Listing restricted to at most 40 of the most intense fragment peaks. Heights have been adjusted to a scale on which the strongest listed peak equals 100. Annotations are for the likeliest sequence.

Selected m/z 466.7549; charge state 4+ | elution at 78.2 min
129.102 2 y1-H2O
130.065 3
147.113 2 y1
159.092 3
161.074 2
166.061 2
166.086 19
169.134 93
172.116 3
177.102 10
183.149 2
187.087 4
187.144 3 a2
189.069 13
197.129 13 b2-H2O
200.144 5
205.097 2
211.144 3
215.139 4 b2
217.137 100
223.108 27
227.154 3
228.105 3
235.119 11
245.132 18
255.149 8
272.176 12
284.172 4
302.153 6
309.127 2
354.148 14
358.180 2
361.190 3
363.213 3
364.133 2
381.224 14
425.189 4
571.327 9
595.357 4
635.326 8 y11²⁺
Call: ITIPVAIHLDHGSSFEK - outside chance, 25%
Neutral mass: 1862.990 Da

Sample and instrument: The biological source of the sample is Staphylococcus aureus. Recorded for this sample: strain: SA191REV (sequence type 239); material: cells; medium: LB. Peptides were produced with trypsin as the protease. Mass spectrometer used: Q Exactive HF.